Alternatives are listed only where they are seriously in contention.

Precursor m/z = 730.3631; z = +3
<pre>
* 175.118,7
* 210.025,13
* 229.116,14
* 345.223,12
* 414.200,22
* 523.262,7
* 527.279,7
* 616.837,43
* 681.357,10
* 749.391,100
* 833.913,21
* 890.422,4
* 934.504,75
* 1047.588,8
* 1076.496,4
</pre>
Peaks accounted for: y1 (175.12), y3 (345.22), y8 (890.42), y9 (1076.50), y15²⁺ (833.91), b6 (523.26)
Putative IDs: {"GGTAVHPALATHWEVSDDGLR": "85%", "GGTAVHPALATHWEVSDN(deam)GLR": "5%"}
Another sequence also explains some of the peaks.
PTMs: none
Calculated monoisotopic mass: 2188.0661 Da
Cleavages seen: 5 of 20
Observed mass: 2188.067 Da

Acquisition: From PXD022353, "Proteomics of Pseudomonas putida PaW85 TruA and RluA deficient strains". Sample: Pseudomonas putida KT2440. The sample: strain: PaW85 (KT2440 isogenic); material: whole cells; genotype: wild type; medium: M9 glucose + casamino acids; time: mid-log phase. Cleavage enzyme: trypsin. Analysis was carried out on LTQ Orbitrap XL.